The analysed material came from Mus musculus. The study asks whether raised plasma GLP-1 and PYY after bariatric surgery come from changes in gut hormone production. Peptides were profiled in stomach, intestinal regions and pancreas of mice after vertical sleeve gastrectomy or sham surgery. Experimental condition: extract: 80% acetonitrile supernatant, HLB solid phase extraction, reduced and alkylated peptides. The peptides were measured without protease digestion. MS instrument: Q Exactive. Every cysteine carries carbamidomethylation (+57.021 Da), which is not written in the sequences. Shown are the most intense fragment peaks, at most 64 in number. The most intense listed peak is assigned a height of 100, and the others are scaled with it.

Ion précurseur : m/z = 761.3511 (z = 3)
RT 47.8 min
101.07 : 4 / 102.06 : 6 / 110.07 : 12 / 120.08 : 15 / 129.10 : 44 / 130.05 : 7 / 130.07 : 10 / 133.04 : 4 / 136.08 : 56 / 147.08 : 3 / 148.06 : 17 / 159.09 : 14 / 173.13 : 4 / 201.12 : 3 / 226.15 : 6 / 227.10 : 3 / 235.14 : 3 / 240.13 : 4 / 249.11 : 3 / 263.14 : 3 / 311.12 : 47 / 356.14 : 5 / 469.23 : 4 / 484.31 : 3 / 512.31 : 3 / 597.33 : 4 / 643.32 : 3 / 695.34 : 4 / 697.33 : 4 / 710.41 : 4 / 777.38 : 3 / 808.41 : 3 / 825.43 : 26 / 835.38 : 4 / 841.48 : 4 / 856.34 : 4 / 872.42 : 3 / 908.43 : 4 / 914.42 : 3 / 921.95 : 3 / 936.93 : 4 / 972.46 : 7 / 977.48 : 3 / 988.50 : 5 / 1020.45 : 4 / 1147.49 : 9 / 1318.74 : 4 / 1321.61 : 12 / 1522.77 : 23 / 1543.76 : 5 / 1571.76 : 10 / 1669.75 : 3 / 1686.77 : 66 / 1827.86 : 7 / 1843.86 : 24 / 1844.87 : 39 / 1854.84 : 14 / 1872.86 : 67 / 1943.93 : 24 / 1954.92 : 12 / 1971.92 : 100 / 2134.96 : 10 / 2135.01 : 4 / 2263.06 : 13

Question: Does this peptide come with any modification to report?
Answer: None.

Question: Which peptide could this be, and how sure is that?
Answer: KPEELIDYKSCAHDWVYE
Conf.: 0.99
Not ruled out: nothing close

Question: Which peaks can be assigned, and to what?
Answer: {"148.06": "y(1)+", "311.12": "y(2)+", "226.15": "b(2)+", "597.33": "b(5)+", "710.41": "b(6)+", "825.43": "b(7)+", "988.50": "b(8)+", "1571.76": "b(13)+", "1686.77": "b(14)+", "1872.86": "b(15)+", "936.93": "b(15)++", "1971.92": "b(16)+", "2135.01": "b(17)+", "130.05": "y(1)-H2O+", "1020.45": "y(16)-NH3++", "808.41": "b(7)-NH3+", "777.38": "b(13)-H2O++", "1669.75": "b(14)-NH3+", "835.38": "b(14)-NH3++", "1854.84": "b(15)-H2O+", "1954.92": "b(16)-NH3+", "1543.76": "a(13)+", "1844.87": "a(15)+", "1943.93": "a(16)+", "227.10": "internal-PE", "235.14": "internal-VY-CO", "263.14": "internal-VY", "356.14": "internal-PEE", "469.23": "internal-PEEL", "102.06": "imm E", "110.07": "imm H", "133.04": "imm C(cam)", "136.08": "imm Y", "159.09": "imm W"}

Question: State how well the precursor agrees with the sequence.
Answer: Error -2.0 ppm vs. calculated m/z 761.3527.

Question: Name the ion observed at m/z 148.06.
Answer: m/z 148.06 is assigned as y(1)+, that is, the last residue (E), charge 1+.